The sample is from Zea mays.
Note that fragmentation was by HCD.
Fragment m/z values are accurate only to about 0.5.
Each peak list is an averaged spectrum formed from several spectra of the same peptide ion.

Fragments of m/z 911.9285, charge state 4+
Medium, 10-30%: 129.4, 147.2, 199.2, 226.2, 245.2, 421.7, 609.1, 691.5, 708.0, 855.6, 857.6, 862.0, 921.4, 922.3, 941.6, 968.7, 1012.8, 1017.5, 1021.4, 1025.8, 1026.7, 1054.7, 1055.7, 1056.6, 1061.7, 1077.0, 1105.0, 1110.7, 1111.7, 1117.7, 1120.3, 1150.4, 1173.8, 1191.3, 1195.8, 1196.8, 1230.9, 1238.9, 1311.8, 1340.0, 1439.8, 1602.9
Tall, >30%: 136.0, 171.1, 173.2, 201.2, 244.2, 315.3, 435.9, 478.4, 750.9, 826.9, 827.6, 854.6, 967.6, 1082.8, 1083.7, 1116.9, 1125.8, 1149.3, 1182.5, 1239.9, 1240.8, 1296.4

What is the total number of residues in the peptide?
The peptide is 31 residues long.

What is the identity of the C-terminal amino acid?
Lysine, K.

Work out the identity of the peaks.
147.2 y1 +K, 244.2 y2 +P, 315.3 y3 +A, 478.4 y4 +Y, 691.5 y6 +NV, 854.6 y7 +Y, 967.6 y8 +I, 1195.8 y10 +ID, 1439.8 y12 +DE, 1602.9 y13 +Y, 921.4 y15++ +HT, 1238.9 y20++, 1116.9 y28+++, 1149.3 y29+++ +P, 201.2 b2 +LS, 1340.0 b23++, 1056.6 b27+++, 226.2 y2-H2O, 173.2 a2, 136.0 imm(Y), 855.6 y7 isotope, 968.7 y8 isotope

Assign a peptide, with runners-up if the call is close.
- LSPTSTEC[+57.0215]GHVMDLLYHTYDEIDIYNVYAPK | firm, 99%

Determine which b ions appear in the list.
b2, b23 and b27.

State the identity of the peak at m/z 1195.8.
Peak m/z 1195.8 -> y10: the last 10 residues (IDIYNVYAPK), charge 1+.

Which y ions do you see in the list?
y1, y2, y3, y4, y6, y7, y8, y10, y12, y13, y15, y20, y28 and y29.